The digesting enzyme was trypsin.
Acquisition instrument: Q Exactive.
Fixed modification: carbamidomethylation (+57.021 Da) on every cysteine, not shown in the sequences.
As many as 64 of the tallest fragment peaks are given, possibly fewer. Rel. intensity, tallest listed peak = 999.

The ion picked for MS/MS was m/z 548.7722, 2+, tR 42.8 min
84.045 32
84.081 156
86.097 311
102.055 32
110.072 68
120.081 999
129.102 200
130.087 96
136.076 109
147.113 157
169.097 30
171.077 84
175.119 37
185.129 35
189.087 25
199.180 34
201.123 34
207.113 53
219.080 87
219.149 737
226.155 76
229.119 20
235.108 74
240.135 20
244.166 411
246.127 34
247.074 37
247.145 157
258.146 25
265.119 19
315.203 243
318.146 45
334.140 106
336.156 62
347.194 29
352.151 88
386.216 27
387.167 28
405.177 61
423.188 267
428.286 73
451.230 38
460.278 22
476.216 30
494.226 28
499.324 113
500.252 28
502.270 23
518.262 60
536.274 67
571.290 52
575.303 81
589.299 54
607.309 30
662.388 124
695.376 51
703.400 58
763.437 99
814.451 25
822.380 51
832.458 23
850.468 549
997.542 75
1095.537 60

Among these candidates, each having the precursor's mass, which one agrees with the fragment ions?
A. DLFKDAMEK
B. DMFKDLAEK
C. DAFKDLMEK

Choice B, DMFKDLAEK. The counts of b and y ions that match are 2 for A, 7 for B and 2 for C.

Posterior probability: 99%
Annotation: {"147.11": "y1", "347.19": "y3", "460.28": "y4", "575.30": "y5", "703.40": "y6", "850.47": "y7", "247.07": "b2", "129.10": "y1-H2O", "130.09": "y1-NH3", "258.15": "y2-H2O", "832.46": "y7-H2O", "219.08": "a2", "84.05": "immonium E-H2O", "84.08": "immonium K-NH3", "86.10": "immonium L/I", "102.06": "immonium E", "120.08": "immonium F"}